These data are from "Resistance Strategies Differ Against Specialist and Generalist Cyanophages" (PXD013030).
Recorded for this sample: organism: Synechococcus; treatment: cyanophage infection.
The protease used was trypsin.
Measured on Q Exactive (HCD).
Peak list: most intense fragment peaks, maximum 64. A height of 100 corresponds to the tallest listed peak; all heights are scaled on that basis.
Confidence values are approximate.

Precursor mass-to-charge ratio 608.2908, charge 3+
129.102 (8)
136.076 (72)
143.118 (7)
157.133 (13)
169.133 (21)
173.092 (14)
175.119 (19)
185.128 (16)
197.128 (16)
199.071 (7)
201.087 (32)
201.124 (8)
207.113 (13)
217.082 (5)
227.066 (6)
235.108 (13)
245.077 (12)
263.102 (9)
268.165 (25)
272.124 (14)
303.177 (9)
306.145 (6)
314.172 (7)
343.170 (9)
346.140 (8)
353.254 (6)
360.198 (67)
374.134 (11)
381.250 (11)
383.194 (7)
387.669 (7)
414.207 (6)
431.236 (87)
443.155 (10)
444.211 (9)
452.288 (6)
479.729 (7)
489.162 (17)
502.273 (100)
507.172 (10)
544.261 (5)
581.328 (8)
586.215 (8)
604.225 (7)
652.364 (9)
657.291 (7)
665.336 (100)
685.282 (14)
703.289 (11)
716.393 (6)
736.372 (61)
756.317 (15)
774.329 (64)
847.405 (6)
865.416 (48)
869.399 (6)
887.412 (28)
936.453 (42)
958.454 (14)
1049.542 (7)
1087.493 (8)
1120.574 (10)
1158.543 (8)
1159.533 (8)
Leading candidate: EDFDPVAIAEAYAAGGAR
Confidence: high
PTMs: none | Molecular formula: C80H119N21O28 | Mass error: -1.5 ppm | Explained intensity: 90% | Cleavages seen: 15 of 17 | Observed mass: 1821.851 Da
Ion assignments: {"Imm-Y": 136.076, "int. AI-CO": 157.133, "int. PV-CO": 169.133, "int. AE-CO": 173.092, "y1": 175.119, "int. AI": 185.128, "int. PV": 197.128, "int. AE": 201.087, "int. AY-CO": 207.113, "a2": 217.082, "b2-H2O": 227.066, "int. AY": 235.108, "b2": 245.077, "int. DF": 263.102, "int. PVA": 268.165, "int. AEA": 272.124, "y3": 303.177, "int. AYA": 306.145, "int. IAE": 314.172, "y4-NH3": 343.170, "y4": 360.198, "b3-H2O": 374.134, "int. PVAI": 381.250, "int. DPVA": 383.194, "y5-NH3": 414.207, "y5": 431.236, "int. PVAIA": 452.288, "b4-H2O": 489.162, "y6": 502.273, "b4": 507.172, "int. PVAIAE": 581.328, "b5-H2O": 586.215, "b5": 604.225, "y7": 665.336, "b6-H2O": 685.282, "b6": 703.289, "y8": 736.372, "b7-H2O": 756.317, "b7": 774.329, "y17^2": 847.405, "y9": 865.416, "b8-H2O": 869.399, "b8": 887.412, "y10": 936.453, "b9": 958.454, "y11": 1049.542, "b10": 1087.493, "y12": 1120.574}